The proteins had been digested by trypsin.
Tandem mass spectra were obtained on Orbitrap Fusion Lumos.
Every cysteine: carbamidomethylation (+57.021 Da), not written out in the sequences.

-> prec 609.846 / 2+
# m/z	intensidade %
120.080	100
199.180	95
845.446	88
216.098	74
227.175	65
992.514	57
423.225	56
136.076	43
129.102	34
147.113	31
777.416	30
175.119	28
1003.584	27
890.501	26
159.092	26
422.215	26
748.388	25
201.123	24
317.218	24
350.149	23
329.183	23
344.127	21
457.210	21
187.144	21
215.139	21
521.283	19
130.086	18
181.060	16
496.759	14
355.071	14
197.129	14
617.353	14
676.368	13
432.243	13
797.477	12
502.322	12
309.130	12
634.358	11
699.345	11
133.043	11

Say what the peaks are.
m/z 120.080: imm F
m/z 129.102: y1-H2O
m/z 130.086: y1-NH3
m/z 147.113: y1
m/z 199.180: a2
m/z 227.175: b2
m/z 344.127: internal-PMD
m/z 423.225: y7++
m/z 457.210: internal-PMDL
m/z 496.759: y8++
m/z 502.322: y4
m/z 617.353: y5
m/z 699.345: b6-H2O
m/z 748.388: y6
m/z 845.446: y7
m/z 992.514: y8

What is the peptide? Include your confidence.
LIFPMDLLEK
Chance of being right: 0.99

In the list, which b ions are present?
b2.

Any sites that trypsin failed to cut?
There are none.

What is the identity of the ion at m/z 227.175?
Ion b2 is the peak at m/z 227.175: the first 2 residues (LI), charge 1+.